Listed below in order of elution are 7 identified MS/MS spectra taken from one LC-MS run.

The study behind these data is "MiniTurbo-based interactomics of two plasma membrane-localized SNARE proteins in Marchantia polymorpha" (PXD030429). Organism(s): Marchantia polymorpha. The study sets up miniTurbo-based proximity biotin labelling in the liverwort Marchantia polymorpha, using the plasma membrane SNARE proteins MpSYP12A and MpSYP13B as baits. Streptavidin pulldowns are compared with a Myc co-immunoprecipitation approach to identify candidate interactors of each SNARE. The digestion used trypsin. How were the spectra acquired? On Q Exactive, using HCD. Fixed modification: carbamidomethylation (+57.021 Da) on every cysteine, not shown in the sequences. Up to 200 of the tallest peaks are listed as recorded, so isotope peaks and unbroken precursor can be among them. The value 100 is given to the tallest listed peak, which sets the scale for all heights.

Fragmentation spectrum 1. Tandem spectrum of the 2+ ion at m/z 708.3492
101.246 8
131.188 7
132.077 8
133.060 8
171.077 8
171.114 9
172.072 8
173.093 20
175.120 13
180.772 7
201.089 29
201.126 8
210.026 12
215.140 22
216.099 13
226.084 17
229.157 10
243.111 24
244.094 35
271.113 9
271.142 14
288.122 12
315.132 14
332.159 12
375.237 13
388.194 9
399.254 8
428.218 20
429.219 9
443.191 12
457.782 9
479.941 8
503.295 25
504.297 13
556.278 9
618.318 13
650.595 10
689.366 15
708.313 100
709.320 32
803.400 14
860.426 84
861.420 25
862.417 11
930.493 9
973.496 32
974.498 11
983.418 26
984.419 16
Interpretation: AENQLGNADGASLR
P(correct): 0.99
Formula: C56H94N20O23; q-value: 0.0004
What each peak is: y1 at 175.120, y3 at 375.237, y5 at 503.295, y6 at 618.318, y7 at 689.366, y8 at 803.400, y9 at 860.426, y10 at 973.496, b2 at 201.089, b3 at 315.132, b4 at 443.191, b5 at 556.278, a2 at 173.093, int LG at 171.114, int GN at 172.072, int SL at 201.126, int GAS at 216.099, int EN-H2O at 226.084, int NQ at 243.111, int EN at 244.094, y5 isotope at 504.297, y10 isotope at 974.498

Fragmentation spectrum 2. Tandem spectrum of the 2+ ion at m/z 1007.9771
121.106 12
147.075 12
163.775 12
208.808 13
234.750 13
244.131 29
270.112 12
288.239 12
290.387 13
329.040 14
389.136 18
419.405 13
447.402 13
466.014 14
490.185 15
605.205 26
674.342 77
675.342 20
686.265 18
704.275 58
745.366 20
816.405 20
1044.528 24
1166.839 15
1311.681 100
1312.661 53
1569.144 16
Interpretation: DTSGEDVPAVEVAAPATEEK
P(correct): 0.90
Formula: C84H135N21O36; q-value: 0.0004; Organism: Marchantia polymorpha
What each peak is: y6 at 674.342, y7 at 745.366, y8 at 816.405, y10 at 1044.528, y13 at 1311.681, b5 at 490.185, b6 at 605.205, b7 at 704.275, b7-H2O at 686.265, y6 isotope at 675.342

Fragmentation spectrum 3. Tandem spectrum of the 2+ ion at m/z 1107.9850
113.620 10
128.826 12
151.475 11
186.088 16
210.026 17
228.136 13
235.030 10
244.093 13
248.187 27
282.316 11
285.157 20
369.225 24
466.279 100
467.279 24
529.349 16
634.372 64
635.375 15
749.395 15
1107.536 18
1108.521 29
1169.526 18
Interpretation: NAVQDELM[Oxidation]EGM[Oxidation]TDDPAPPPR
P(correct): 0.90
Formula: C90H143N25O36S2; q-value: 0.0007
What each peak is: y3 at 369.225, y4 at 466.279, y6 at 634.372, y7 at 749.395, y11 at 1169.526, b2 at 186.088, b3 at 285.157, int VQ at 228.136, int QD at 244.093, y4 isotope at 467.279, y6 isotope at 635.375

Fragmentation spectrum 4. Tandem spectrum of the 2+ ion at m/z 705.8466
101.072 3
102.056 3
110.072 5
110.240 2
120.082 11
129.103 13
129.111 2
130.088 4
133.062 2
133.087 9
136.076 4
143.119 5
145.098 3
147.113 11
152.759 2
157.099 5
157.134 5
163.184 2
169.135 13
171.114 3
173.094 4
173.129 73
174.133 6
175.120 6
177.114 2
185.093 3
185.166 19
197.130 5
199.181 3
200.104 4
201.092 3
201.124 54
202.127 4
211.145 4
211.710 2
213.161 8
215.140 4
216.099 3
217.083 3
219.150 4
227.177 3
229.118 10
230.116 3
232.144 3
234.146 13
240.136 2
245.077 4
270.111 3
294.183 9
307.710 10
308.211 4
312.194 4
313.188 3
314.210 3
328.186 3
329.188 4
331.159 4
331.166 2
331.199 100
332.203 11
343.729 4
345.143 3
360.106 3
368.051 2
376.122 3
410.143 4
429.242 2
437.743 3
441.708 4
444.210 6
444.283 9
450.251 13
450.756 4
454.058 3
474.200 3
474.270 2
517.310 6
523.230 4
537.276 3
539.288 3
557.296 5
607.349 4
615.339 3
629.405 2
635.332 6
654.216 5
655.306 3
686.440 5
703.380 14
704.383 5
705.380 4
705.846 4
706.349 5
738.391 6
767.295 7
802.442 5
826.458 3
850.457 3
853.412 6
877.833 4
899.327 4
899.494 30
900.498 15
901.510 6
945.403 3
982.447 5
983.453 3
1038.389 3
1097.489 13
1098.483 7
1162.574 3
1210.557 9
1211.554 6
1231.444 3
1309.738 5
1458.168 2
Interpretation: SLLDEDMYIPSK
P(correct): 0.99
Formula: C62H99N13O22S; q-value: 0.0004
What each peak is: y1 at 147.113, y2 at 234.146, y3 at 331.199, y4 at 444.283, y5 at 607.349, y6 at 738.391, y7 at 853.412, y8 at 982.447, y9 at 1097.489, y10 at 1210.557, b2 at 201.124, b3 at 314.210, b4 at 429.242, y1-H2O at 129.103, y1-NH3 at 130.088, y3-H2O at 313.188, b6-H2O at 655.306, a2 at 173.129, parent(2+) at 705.846, int PS-CO at 157.099, int PS at 185.093, int LL-CO at 199.181, int IP at 211.145, int DE-CO at 217.083, int LL at 227.177, int LD at 229.118, int DE at 245.077, int DED at 360.106, int EDM at 376.122, int DMY at 410.143, Imm-E at 102.056, Imm-Y at 136.076, a2 isotope at 174.133, b2 isotope at 202.127, y3 isotope at 332.203, parent(2+) isotope at 706.349, y8 isotope at 983.453, y9 isotope at 1098.483, y10 isotope at 1211.554

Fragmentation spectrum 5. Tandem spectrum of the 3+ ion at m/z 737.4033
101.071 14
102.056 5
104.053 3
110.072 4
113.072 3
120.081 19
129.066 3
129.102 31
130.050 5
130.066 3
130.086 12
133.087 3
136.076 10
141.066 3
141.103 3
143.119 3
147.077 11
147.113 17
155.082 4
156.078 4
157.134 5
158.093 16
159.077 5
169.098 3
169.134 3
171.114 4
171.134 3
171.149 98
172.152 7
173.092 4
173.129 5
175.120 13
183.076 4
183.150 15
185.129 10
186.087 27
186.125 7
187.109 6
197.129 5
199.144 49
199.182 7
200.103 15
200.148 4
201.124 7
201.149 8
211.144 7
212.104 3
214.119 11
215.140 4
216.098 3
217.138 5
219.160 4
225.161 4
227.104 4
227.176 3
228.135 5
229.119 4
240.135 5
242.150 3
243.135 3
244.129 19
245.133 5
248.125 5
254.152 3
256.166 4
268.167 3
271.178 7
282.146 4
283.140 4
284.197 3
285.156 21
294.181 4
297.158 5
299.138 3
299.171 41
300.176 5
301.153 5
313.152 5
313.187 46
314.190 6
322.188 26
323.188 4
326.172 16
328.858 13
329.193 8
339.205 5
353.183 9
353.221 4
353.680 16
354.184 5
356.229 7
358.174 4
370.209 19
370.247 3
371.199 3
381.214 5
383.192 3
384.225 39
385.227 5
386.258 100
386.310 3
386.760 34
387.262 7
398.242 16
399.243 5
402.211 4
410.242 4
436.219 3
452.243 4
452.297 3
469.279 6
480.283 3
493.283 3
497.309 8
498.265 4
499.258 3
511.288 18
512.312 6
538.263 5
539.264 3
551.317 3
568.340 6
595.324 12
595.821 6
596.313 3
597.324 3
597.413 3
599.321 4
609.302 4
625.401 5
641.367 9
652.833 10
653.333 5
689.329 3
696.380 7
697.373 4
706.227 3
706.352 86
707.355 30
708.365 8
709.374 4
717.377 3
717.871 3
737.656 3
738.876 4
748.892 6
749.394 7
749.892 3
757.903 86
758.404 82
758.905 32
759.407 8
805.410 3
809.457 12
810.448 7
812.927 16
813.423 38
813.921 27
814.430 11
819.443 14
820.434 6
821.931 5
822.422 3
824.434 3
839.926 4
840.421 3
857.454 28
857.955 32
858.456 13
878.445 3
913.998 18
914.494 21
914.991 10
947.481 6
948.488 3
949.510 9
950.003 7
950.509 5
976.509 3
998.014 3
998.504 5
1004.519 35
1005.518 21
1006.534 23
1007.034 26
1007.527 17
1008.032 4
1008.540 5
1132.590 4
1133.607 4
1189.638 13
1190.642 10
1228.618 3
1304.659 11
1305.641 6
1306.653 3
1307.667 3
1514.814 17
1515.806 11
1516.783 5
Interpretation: VVNALAQPIDGKGQIPASEFR
P(correct): 0.99
Formula: C98H160N28O30; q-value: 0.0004; Organism: Marchantia polymorpha
What each peak is: y1 at 175.120, y2 at 322.188, y4 at 538.263, y5 at 609.302, y6 at 706.352, y6(2+) at 353.680, y7 at 819.443, y9 at 1004.519, y11 at 1189.638, y11(2+) at 595.324, y12 at 1304.659, y12(2+) at 652.833, y14 at 1514.814, y14(2+) at 757.903, y15(2+) at 821.931, y16(2+) at 857.454, y17(2+) at 913.998, y18(2+) at 949.510, y19(2+) at 1006.534, b2 at 199.144, b3 at 313.187, b4 at 384.225, b5 at 497.309, b6 at 568.340, b14(2+) at 696.380, y1-NH3 at 158.093, y6-NH3 at 689.329, y14-H2O(2+) at 748.892, y14-NH3(2+) at 749.394, y15-H2O(2+) at 812.927, y15-NH3(2+) at 813.423, y19-NH3(2+) at 998.014, b5-NH3 at 480.283, b6-NH3 at 551.317, a2 at 171.149, a4 at 356.229, int AS-H2O at 141.066, int PA-CO at 141.103, int AL-CO at 157.134, int AS at 159.077, int PA at 169.098, int PI-CO at 183.150, int AL at 185.129, int NA at 186.087, int GK at 186.125, int AQ at 200.103, int ID-CO at 201.124, int PI at 211.144, int VN at 214.119, int ID at 229.119, int QI at 242.150, int ALA at 256.166, int VNA at 285.156, int AQP at 297.158, int NAL at 299.171, int DGK at 301.153, int PID at 326.172, int QPI at 339.205, int DGKG at 358.174, int NALA at 370.209, int PIDG at 383.192, int VNAL at 398.242, int LAQP at 410.242, int PIDGK at 511.288, Imm-Q at 101.071, Imm-E at 102.056, Imm-F at 120.081, a2 isotope at 172.152, b2 isotope at 200.148, int NAL isotope at 300.176, b3 isotope at 314.190, y2 isotope at 323.188, y6(2+) isotope at 354.184, b4 isotope at 385.227, int VNAL isotope at 399.243, y4 isotope at 539.264, y11(2+) isotope at 595.821, y12(2+) isotope at 653.333, y6 isotope at 707.355, y14-NH3(2+) isotope at 749.892, y14(2+) isotope at 758.404, y14(2+) 2nd isotope at 758.905, y14(2+) 3rd isotope at 759.407, y15-NH3(2+) isotope at 813.921, y15-NH3(2+) 2nd isotope at 814.430, y16(2+) isotope at 857.955, y16(2+) 2nd isotope at 858.456, y17(2+) isotope at 914.494, y17(2+) 2nd isotope at 914.991, y9 isotope at 1005.518, y19(2+) isotope at 1007.034, y19(2+) 2nd isotope at 1007.527, y19(2+) 3rd isotope at 1008.032, y11 isotope at 1190.642, y14 isotope at 1515.806

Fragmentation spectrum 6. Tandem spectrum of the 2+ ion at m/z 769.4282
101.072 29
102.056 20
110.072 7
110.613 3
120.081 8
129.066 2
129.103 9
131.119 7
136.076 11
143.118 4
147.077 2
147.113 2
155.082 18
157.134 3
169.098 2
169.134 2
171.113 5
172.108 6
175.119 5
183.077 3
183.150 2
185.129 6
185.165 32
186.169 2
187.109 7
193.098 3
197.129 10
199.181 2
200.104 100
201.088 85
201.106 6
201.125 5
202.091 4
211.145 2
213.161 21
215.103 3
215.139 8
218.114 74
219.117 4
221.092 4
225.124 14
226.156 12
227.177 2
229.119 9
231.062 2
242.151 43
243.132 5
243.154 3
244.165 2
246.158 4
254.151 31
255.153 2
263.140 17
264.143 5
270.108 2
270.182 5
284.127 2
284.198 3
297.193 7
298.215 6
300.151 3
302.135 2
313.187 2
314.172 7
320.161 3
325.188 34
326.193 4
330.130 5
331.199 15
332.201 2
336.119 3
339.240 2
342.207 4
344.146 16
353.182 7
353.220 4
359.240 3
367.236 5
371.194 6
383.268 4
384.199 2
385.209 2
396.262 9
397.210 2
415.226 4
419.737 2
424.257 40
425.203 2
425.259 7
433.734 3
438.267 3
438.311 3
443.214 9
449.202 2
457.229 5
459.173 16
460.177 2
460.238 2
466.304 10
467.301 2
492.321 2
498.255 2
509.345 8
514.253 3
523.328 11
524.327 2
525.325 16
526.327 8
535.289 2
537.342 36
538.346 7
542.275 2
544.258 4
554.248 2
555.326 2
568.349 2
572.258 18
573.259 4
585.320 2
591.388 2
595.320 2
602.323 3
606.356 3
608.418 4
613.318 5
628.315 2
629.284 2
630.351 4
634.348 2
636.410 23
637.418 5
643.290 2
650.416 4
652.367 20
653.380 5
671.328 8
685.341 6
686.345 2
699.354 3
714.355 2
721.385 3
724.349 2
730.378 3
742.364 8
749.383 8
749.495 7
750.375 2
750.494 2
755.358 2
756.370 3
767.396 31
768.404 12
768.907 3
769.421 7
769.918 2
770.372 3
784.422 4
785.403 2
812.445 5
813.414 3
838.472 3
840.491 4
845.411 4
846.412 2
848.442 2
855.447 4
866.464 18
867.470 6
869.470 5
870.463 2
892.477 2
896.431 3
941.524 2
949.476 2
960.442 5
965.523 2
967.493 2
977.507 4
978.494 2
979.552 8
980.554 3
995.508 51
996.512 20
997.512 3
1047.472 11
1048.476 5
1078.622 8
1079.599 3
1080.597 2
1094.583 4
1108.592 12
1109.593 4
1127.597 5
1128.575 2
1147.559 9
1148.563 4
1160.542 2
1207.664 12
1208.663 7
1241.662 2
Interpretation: VLPGVAVLDDVEIQA
P(correct): 0.99
Formula: C69H116N16O23; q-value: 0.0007; Organism: Marchantia polymorpha
What each peak is: y2 at 218.114, y3 at 331.199, y4 at 460.238, b2 at 213.161, b4 at 367.236, b5 at 466.304, b6 at 537.342, b7 at 636.410, b8 at 749.495, b10 at 979.552, b11 at 1078.622, b12 at 1207.664, y2-H2O at 200.104, y2-NH3 at 201.088, y3-H2O at 313.187, y3-NH3 at 314.172, y4-NH3 at 443.214, a2 at 185.165, a4 at 339.240, a5 at 438.311, a6 at 509.345, a7 at 608.418, int PGV at 254.151, int VAV at 270.182, int AVL at 284.198, int PGVA at 325.188, int DDV at 330.130, int LDD at 344.146, int EIQ-H2O at 353.182, int EIQ at 371.194, int VAVL at 383.268, int PGVAV at 424.257, int DVEI at 457.229, int DDVE at 459.173, Imm-Q at 101.072, Imm-E at 102.056, a2 isotope at 186.169, y2-H2O isotope at 201.106, y2-NH3 isotope at 202.091, y2 isotope at 219.117, int PGV isotope at 255.153, int PGVA isotope at 326.193, y3 isotope at 332.201, int PGVAV isotope at 425.259, int DDVE isotope at 460.177, b6 isotope at 538.346, b7 isotope at 637.418, b8 isotope at 750.494, b10 isotope at 980.554, b12 isotope at 1208.663

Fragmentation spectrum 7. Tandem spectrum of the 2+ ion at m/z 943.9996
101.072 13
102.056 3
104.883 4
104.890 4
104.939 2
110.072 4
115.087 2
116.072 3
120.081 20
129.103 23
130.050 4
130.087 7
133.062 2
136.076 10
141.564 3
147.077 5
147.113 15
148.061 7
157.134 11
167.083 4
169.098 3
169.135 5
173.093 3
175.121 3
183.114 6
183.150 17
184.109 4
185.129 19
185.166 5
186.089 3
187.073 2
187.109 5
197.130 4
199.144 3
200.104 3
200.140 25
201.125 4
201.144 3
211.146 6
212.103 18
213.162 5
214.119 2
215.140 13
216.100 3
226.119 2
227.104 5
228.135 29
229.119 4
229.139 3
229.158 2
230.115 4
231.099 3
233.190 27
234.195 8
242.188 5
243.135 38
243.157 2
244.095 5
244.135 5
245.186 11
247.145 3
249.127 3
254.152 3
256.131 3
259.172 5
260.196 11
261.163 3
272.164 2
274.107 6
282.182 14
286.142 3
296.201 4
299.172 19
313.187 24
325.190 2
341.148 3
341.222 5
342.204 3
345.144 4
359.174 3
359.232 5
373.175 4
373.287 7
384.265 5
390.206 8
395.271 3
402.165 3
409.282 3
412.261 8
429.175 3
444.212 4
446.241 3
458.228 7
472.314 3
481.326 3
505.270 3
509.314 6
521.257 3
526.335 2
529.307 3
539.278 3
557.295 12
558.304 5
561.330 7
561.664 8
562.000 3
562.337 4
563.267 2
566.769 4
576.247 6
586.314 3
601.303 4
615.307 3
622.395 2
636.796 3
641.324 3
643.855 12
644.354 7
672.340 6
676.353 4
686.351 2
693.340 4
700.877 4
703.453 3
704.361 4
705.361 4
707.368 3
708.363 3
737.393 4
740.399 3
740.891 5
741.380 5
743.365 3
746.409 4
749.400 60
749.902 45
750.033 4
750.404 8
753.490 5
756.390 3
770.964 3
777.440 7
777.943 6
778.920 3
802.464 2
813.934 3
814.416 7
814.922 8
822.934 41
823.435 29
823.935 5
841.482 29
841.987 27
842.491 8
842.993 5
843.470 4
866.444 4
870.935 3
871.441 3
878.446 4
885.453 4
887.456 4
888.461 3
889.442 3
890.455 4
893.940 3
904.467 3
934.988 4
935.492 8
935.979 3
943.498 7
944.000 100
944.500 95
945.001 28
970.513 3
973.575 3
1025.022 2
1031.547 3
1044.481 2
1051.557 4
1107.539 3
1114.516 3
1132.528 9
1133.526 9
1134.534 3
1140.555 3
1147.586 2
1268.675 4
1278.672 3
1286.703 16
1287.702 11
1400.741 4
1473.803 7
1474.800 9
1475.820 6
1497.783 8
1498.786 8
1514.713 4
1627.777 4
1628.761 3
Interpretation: IEFPNPSEESRLDILK
P(correct): 0.99
Formula: C84H135N21O28; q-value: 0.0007
What each peak is: y1 at 147.113, y2 at 260.196, y3 at 373.287, y8 at 973.575, y11 at 1286.703, y11(2+) at 643.855, y12 at 1400.741, y12(2+) at 700.877, y13 at 1497.783, y13(2+) at 749.400, y14(2+) at 822.934, y15(2+) at 887.456, b2 at 243.135, b3 at 390.206, b5 at 601.303, b13 at 1514.713, b14 at 1627.777, b14(2+) at 814.416, b15(2+) at 870.935, y1-H2O at 129.103, y1-NH3 at 130.087, y2-H2O at 242.188, y10-H2O(2+) at 586.314, y11-H2O at 1268.675, y13-H2O(2+) at 740.399, y13-NH3(2+) at 740.891, y14-H2O(2+) at 813.934, y15-H2O(2+) at 878.446, a2 at 215.140, parent-H2O(2+) at 934.988, parent-NH3(2+) at 935.492, parent(2+) at 944.000, int LDI at 342.204, int FPN at 359.174, Imm-E at 102.056, Imm-F at 120.081, b2 isotope at 244.135, y11(2+) isotope at 644.354, y13(2+) isotope at 749.902, y13(2+) 2nd isotope at 750.404, b14(2+) isotope at 814.922, y14(2+) isotope at 823.435, y14(2+) 2nd isotope at 823.935, b15(2+) isotope at 871.441, parent(2+) isotope at 944.500, parent(2+) 2nd isotope at 945.001, y11 isotope at 1287.702, y13 isotope at 1498.786